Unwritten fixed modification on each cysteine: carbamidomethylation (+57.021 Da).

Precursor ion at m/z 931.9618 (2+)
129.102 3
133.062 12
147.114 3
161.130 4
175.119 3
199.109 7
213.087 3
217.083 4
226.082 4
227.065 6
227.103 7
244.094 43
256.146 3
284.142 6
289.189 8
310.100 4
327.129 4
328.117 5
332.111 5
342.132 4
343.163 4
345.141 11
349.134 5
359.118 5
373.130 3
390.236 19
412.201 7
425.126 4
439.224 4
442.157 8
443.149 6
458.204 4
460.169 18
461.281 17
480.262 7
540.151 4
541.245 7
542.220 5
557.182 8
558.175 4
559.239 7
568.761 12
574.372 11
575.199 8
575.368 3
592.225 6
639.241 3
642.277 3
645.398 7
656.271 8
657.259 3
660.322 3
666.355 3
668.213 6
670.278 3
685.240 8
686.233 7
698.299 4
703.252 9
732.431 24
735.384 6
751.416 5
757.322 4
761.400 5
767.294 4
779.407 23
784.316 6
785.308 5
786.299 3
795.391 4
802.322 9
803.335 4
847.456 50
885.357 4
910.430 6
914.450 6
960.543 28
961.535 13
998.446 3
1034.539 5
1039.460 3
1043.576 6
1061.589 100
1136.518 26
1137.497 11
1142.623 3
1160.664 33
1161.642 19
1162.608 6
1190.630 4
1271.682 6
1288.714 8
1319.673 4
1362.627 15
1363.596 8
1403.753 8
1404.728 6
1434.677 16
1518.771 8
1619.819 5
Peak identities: nothing assigned
Ranking: unassigned

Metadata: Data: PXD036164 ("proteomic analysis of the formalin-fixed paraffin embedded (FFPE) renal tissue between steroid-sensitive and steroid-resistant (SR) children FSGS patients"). Taxon: Homo sapiens. Sample details: material: kidney biopsy, formalin-fixed paraffin-embedded; clinical group: focal segmental glomerulosclerosis (children). The digestion used trypsin. Tandem mass spectra were obtained on Q Exactive HF by means of HCD fragmentation.